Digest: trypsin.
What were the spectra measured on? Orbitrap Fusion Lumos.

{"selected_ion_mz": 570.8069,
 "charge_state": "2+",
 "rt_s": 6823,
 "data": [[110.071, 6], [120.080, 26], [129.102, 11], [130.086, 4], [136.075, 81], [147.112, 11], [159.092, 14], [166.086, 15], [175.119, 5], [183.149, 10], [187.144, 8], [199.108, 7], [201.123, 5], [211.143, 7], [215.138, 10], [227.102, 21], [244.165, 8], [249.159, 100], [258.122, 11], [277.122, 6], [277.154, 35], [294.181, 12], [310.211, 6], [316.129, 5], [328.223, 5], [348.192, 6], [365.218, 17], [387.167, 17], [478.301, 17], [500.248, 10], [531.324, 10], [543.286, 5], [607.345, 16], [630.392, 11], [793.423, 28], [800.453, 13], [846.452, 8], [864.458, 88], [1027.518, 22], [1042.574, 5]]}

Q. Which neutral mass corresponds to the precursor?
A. 1139.599 Da, calculated as (m/z − 1.00728) × 2.

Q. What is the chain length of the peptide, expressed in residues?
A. A total of 9 residues.

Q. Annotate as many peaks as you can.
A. {"imm F": 120.08, "y1-H2O+": 129.10, "y1-NH3+": 130.09, "imm Y": 136.08, "y1+": 147.11, "imm W": 159.09, "a2+": 249.16, "internal-AW": 258.12, "b2+": 277.15, "y2+": 294.18, "internal-WE": 316.13, "b3+": 348.19, "y3+": 365.22, "internal-AWE": 387.17, "y4+": 478.30, "internal-AWEL": 500.25, "y5+": 607.35, "y6+": 793.42, "y7-H2O+": 846.45, "y7+": 864.46, "y8+": 1027.52}

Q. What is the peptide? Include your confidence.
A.
#1 LYAWELAFK	0.99

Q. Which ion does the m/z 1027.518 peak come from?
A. The ion y8+ gives the peak at m/z 1027.518; it corresponds to the last 8 residues (YAWELAFK), charge 1+.

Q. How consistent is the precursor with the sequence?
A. A theoretical m/z of 570.8080 puts the error at -2.0 ppm.